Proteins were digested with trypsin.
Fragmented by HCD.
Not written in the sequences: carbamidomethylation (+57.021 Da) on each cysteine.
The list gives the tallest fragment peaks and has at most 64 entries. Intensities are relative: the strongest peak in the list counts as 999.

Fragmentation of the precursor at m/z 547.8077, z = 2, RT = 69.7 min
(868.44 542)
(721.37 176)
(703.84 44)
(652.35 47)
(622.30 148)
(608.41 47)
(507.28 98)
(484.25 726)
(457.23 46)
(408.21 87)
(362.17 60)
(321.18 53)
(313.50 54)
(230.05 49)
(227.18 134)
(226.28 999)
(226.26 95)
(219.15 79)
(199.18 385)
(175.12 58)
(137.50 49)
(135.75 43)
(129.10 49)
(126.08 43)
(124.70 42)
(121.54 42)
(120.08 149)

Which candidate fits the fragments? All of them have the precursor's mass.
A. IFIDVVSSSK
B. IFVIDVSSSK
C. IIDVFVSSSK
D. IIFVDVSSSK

D fits best. The b and y ion matches total 4 for A, 4 for B, 5 for C and 7 for D.

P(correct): 99%
Marked peaks:
120.08: Imm-F
129.10: y_1-H2O
199.18: a_2
227.18: b_2
321.18: y_3
362.17: internal FVD
408.21: y_4
507.28: y_5
622.30: y_6
721.37: y_7
868.44: y_8